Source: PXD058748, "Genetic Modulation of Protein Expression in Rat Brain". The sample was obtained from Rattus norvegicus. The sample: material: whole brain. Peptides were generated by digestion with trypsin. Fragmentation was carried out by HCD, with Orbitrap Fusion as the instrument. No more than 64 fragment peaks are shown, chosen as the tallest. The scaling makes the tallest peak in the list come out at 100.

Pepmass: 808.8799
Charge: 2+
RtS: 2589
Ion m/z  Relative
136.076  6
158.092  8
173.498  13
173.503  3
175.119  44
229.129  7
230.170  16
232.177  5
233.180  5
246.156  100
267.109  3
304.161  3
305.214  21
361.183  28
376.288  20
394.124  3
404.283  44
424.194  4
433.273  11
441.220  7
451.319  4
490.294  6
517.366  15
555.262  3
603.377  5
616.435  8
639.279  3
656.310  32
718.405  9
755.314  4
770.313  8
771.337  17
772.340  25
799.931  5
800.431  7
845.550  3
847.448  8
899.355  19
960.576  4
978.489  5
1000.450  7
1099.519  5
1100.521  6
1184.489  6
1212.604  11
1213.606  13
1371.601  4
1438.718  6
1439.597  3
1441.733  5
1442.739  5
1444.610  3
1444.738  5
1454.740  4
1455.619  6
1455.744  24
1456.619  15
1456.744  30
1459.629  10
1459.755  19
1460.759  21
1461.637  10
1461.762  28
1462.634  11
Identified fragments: 175.12 = y1 +R, 246.16 = y2 +A, 361.18 = y3 +D, 639.28 = y5 +YD, 770.31 = y6 +M, 899.36 = y7 +E, 1184.49 = y10 +GLD, 433.27 = b1 +[TMTpro]-Q, 490.29 = b2 +G, 603.38 = b3 +L, 718.41 = b4 +D, 847.45 = b5 +E, 978.49 = b6 +M, 1371.60 = b9 +YDD, 158.09 = y1-NH3, 229.13 = y2-NH3, 394.12 = int. YDD, 136.08 = Y immonium, 305.21 = tag ion
First choice: [TMTpro]-QGLDEMYDDAR 99%
Modifications: a TMTpro tag on the N-terminus | Molecular formula: C61[13C]7H106N16[15N]2O25S | Share of listed intensity explained: 38% | Protein: RUN and FYVE domain containing 2 (Rufy2, A0A0G2K4D6) | Neutral mass: 1615.745 Da | Residues the ladder does not order: Y7-D8
Looks chimeric with: [TMTpro]-VLVLDDTNHER, 2+, precursor 807.94. Ions: 304.16 = y2, 441.22 = y3, 517.37 = b2, 555.26 = y4, 616.44 = b3, 656.31 = y5, 771.34 = y6